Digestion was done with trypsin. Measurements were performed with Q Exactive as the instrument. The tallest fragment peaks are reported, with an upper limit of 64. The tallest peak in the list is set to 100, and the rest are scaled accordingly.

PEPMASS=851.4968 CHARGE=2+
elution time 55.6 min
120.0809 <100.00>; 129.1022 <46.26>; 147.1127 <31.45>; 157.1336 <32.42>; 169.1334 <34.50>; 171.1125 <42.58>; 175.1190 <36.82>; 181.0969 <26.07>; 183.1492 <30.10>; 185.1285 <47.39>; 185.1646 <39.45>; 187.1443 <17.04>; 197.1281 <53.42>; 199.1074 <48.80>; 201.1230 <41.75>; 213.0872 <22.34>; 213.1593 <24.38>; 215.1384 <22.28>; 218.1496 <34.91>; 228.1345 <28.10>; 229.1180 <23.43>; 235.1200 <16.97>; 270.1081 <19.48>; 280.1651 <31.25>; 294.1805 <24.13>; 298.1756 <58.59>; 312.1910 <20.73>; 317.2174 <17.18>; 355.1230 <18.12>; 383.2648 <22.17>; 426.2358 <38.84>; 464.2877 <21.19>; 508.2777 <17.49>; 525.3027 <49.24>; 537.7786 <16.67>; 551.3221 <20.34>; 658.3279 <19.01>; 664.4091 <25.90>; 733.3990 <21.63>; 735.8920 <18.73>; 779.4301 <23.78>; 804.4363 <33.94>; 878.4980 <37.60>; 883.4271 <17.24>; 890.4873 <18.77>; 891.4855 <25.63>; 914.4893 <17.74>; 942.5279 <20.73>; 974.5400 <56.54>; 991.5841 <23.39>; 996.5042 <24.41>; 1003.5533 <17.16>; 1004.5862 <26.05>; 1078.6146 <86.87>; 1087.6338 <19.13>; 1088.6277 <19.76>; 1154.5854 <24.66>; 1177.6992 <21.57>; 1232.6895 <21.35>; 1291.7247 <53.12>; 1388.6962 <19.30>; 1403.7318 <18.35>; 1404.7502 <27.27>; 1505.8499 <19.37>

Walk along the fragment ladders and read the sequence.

The precursor ion (m/z 851.4968, charge 2+) has a neutral mass of 1700.979 Da.

y-ion series, C-terminus onward, starting at 19.018 (water plus a proton):
y1 147.1127: +128.0949 = K
y2 218.1496: +71.0369 = A
y3 317.2174: +99.0678 = V
y4 464.2877: +147.0703 = F
y5 551.3221: +87.0344 = S
y6 664.4091: +113.0870 = L/I
y7 779.4301: +115.0210 = D
y8 878.4980: +99.0679 = V
y9 991.5841: +113.0861 = L/I
y10 1078.6146: +87.0305 = S
y12 1291.7247: +213.1101 = possibly G + R, or N + V
y14 1505.8499: +214.1252 = possibly L/I + T
Going from the last y ion to the whole peptide (MH+): 196.14 = possibly P + V

b series, reading in from the N-terminus, initial value a proton (1.007):
b2 197.1281: +196.1208 = possibly P + V
b3 298.1756: +101.0475 = T
b5 525.3027: +227.1271 = possibly A + R, or L/I + N, or Q + V

From b 298.1756, y 1291.7247 and the neutral mass: 113.09 = L/I
From b 525.3027, y 1291.7247 and the neutral mass: 114.03 = N
From b 525.3027, y 1078.6146 and the neutral mass: 99.08 = V

What the steps support is <gap 196.1208>TLNVSLVDLSFVAK; they leave the rest open. L is written for L/I.

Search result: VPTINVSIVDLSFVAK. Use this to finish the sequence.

The gap of 196.1208 is VP, calculated 196.121.
Calculated mass 1700.971 Da; observed 1700.979 Da.

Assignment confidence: 99%
Ion assignments: 147.1127: y1; 218.1496: y2; 317.2174: y3; 464.2877: y4; 551.3221: y5; 664.4091: y6; 779.4301: y7; 878.4980: y8; 991.5841: y9; 1078.6146: y10; 1291.7247: y12; 1505.8499: y14; 197.1281: b2; 298.1756: b3; 525.3027: b5; 129.1022: y1-H2O; 201.1230: y2-NH3; 280.1651: b3-H2O; 508.2777: b5-NH3; 169.1334: a2; 171.1125: int VA; 181.0969: int PT-H2O; 185.1646: int IV-CO; 187.1443: int TI-CO; 199.1074: int PT; 213.1593: int IV; 215.1384: int TI; 228.1345: int IN; 229.1180: int DL; 294.1805: int PTI-H2O; 312.1910: int PTI; 426.2358: int PTIN; 120.0809: immonium F